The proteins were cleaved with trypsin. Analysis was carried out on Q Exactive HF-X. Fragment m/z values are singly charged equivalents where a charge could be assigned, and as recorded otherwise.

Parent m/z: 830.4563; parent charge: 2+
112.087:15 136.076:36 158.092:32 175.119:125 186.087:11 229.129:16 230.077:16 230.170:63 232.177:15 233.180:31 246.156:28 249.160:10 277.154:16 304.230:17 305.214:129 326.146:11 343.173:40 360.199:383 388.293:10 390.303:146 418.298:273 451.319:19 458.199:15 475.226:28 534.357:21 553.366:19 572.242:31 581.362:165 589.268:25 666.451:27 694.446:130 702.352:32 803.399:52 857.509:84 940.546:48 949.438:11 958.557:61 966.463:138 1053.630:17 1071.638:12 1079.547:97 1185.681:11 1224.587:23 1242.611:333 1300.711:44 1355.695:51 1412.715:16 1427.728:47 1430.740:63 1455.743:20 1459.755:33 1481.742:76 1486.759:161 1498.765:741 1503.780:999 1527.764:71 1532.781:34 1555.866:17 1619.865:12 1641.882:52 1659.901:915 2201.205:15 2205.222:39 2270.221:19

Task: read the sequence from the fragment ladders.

The precursor ion (m/z 830.4563, charge 2+) has a neutral mass of 1658.898 Da.

Take water plus a proton (19.018) as the start and read the y series from the C-terminus:
y1 175.119: +156.101 = R
y2 246.156: +71.037 = A
y3 360.199: +114.043 = N
y4 475.226: +115.027 = D
y5 589.268: +114.042 = N
y6 702.352: +113.084 = L/I
y7 803.399: +101.047 = T
y8 966.463: +163.064 = Y
y9 1079.547: +113.084 = L/I
y10 1242.611: +163.064 = Y
Step from the final y ion to the whole peptide (MH+): 417.29 = L/I with the terminal +304.21

From the N-terminus, the b series, with one proton (1.007) as its origin:
b1 418.298: +417.291 = L/I with the terminal +304.21
b2 581.362: +163.064 = Y
b3 694.446: +113.084 = L/I
b4 857.509: +163.063 = Y
b5 958.557: +101.048 = T
b6 1071.638: +113.081 = L/I
b7 1185.681: +114.043 = N
b8 1300.711: +115.030 = D
Last b ion to whole peptide (MH+, less water): 341.18 = an unread stretch

Match: (tmtpro)-IYIYTLNDNAR, calculated mass 1658.895 Da. The steps do not tell L from I, so the letters chosen there are not shown by the ladders.

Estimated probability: 0.99
Peak identities: parent 1659.90, y3 360.20, y10 1242.61, b1 418.30, b2 581.36, a1 390.30, y8 966.46, b3 694.45, whole tag 305.21, y1 175.12, y9 1079.55, b4 857.51, b5 958.56, y7 803.40, b5-H2O 940.55, b8 1300.71, y3-NH3 343.17, imm Y 136.08, y1-NH3 158.09, y6 702.35, y5-NH3 572.24, y4 475.23, y2 246.16, a3 666.45, y5 589.27, a2 553.37, b6-H2O 1053.63, y2-NH3 229.13, imm R-NH3 112.09, y4-NH3 458.20, b6 1071.64, b7 1185.68, y8-NH3 949.44